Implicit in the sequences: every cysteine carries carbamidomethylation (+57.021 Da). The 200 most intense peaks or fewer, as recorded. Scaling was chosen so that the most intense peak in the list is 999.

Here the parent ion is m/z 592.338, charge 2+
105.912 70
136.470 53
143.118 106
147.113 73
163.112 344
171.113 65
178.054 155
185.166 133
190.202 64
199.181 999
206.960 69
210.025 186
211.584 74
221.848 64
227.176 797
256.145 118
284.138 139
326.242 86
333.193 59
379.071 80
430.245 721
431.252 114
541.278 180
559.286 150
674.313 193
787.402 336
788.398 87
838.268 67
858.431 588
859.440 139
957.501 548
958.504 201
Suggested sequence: LLVAIDEPWK (prob. 99%)
Mods: none; Chemical formula: C57H90N12O15; Explained intensity: 80%; Bonds covered: 8 of 9; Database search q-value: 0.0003; Observed mass: 1182.661 Da; Stretches of unproven order: none
Matched peaks:
int(VA-CO)	143.118
y_1	147.113
int(VA)	171.113
a_2	199.181
b_2	227.176
int(PW-CO)	256.145
int(PW)	284.138
b_3	326.242
y_2	333.193
y_3	430.245
y_3 isotope	431.252
y_4-H2O	541.278
y_4	559.286
y_5	674.313
y_6	787.402
y_7	858.431
y_7 isotope	859.440
y_8	957.501
y_8 isotope	958.504

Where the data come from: Proteolysis was carried out with trypsin. Instrument used: Q Exactive. Fragmentation used: HCD.